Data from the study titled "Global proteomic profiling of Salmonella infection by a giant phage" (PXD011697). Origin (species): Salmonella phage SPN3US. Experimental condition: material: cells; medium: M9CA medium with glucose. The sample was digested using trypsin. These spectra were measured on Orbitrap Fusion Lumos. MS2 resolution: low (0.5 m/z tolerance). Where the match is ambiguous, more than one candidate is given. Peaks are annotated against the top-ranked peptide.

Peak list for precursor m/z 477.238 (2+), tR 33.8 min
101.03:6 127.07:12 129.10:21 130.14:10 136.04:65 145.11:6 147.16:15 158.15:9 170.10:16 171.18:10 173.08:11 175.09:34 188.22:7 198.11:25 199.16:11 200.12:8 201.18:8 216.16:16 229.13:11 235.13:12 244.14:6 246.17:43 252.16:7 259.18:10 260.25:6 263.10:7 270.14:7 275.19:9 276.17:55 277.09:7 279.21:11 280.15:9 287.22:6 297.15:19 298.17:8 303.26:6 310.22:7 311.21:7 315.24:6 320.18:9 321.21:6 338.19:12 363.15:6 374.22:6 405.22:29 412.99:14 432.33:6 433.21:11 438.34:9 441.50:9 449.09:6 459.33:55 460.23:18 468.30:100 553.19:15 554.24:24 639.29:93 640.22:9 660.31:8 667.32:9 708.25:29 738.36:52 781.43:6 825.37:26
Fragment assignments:
175.09 y_1+ +R
276.17 y_2+ +T
405.22 y_3+ +E
639.29 y_5+ +YA
320.18 y_5++
738.36 y_6+ +V
825.37 y_7+ +S
216.16 b_2+ +QS
315.24 b_3+ +V
198.11 b_2-H2O+
297.15 b_3-H2O+
660.31 b_6-H2O+
101.03 a_1+
188.22 a_2+
287.22 a_3+
468.30 precursor-H2O++
136.04 imm(Y)
640.22 y_5+ isotope
Rank 1: QSVYAETR
Reliability: 99%
Modifications: none; Elemental formula: C40H64N12O15; Monoisotopic mass: 952.4614 Da; Matched intensity: 51%; Protein match: Uncharacterized protein (SPN3US_0078, G5DEH1); Neutral mass: 952.461 Da